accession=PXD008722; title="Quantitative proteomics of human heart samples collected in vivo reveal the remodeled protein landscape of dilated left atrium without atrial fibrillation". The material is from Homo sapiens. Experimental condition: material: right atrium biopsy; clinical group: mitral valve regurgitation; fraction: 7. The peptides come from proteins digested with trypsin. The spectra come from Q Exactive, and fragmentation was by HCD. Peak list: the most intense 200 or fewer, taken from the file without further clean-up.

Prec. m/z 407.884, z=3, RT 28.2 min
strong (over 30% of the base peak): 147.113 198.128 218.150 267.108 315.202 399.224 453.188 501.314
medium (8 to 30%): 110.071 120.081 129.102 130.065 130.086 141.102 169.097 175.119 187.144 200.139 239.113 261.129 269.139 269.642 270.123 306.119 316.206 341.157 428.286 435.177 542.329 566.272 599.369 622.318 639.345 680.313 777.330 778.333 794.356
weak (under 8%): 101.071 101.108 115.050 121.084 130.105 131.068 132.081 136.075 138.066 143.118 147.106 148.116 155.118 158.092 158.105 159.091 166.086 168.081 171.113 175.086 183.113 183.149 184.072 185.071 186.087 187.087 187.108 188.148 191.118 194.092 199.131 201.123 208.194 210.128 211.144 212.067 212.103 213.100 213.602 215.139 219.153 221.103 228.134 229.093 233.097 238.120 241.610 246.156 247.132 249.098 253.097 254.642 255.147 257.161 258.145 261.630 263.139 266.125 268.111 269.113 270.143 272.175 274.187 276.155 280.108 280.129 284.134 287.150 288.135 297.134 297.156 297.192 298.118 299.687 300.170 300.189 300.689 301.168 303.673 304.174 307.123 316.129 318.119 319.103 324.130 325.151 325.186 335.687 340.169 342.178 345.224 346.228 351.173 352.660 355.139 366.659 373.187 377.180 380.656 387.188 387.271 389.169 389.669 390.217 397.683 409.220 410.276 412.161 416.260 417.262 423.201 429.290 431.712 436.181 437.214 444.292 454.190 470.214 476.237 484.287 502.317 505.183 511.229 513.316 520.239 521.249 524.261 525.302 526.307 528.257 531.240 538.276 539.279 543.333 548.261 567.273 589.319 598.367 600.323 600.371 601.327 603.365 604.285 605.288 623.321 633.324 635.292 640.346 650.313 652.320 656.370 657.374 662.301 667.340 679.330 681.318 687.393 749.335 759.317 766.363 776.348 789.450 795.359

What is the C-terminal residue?
K = lysine.

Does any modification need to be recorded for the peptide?
Modifications to report: none.

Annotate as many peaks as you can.
- y1 +K, 147.113
- y2 +A, 218.150
- y3 +P, 315.202
- y3++, 158.105
- y4 +L, 428.286
- y5 +N, 542.329
- y6 +N, 656.370
- b2 +HE, 267.108
- b3 +W, 453.188
- b4 +L, 566.272
- b5 +N, 680.313
- b6 +N, 794.356
- b6++, 397.683
- y1-H2O, 129.102
- y1-NH3, 130.086
- y2-H2O, 200.139
- y2-NH3, 201.123
- y3-H2O, 297.192
- y4-H2O, 410.276
- y5-NH3, 525.302
- y6-NH3, 639.345
- b2-H2O, 249.098
- b3-H2O, 435.177
- b4-H2O, 548.261
- b5-H2O, 662.301
- b6-H2O, 776.348
- b6-NH3, 777.330
- b6-NH3++, 389.169
- a2, 239.113
- a4, 538.276
- a5, 652.320
- a6, 766.363
- int(PA-CO), 141.102
- int(PA), 169.097
- int(LP-CO), 183.149
- int(LP), 211.144
- int(LN), 228.134
- int(NN), 229.093
- int(WL-CO), 272.175
- int(EW-CO), 288.135
- int(EW-H2O), 298.118
- int(WL), 300.170
- int(EW), 316.129
- int(NLP), 325.186
- int(LNN), 342.178
- int(WLNN), 528.257
- imm K, 101.108
- imm H, 110.071
- imm W, 159.091
- y1-H2O isotope, 130.105
- y1 isotope, 148.116
- y2 isotope, 219.153
- b2 isotope, 268.111
- y3 isotope, 316.206
- b6-NH3++ isotope, 389.669
- y4 isotope, 429.290
- b3-H2O isotope, 436.181
- b3 isotope, 454.190
- y5-NH3 isotope, 526.307
- a4 isotope, 539.279
- y5 isotope, 543.333
- b4 isotope, 567.273
- y6-NH3 isotope, 640.346
- y6 isotope, 657.374
- b5 isotope, 681.318
- b6-NH3 isotope, 778.333
- b6 isotope, 795.359

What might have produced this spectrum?
* HEWLNNLPAK 99%

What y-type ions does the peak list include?
y1, y2, y3, y4, y5 and y6.

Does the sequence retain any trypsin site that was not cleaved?
None.

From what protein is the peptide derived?
Myosin light chain kinase 3 (MYLK3, Q32MK0), residues 767 to 776.